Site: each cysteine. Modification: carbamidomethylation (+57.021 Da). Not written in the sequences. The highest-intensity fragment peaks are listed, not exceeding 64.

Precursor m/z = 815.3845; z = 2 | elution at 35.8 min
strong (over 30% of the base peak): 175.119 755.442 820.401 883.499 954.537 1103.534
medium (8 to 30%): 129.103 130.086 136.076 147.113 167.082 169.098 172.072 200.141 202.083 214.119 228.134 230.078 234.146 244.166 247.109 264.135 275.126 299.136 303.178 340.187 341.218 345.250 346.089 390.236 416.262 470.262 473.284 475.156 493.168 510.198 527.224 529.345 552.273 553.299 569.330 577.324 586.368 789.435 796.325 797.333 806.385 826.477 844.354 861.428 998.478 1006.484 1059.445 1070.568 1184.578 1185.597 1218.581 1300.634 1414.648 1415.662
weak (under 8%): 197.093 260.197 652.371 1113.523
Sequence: NGGPSNPWGADSTEIK, 0.90
Intensity explained: 25%
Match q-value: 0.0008
Neutral mass: 1628.754 Da
Residues whose order the peaks leave open: N1-G2, G3-N6, G9-D11, S12-E14
What each peak is:
- y1-H2O, 129.103
- y1-NH3, 130.086
- y1, 147.113
- b2, 172.072
- y2, 260.197
- PSN internal, 299.136
- b6-NH3, 510.198
- b6, 527.224
- y10^2, 552.273
- y5, 577.324
- y8, 820.401
- y9, 1006.484
- y10, 1103.534
Another precursor seems to contribute: VNDDDDAGAPELLQR [z=2] - y1 175.119, b2 214.119, y2 303.178, y3 416.262, y4 529.345, y6 755.442, y7 826.477, y8 883.499, y9 954.537, y13 1414.648

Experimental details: The sample was digested using trypsin. Note that fragmentation was by HCD.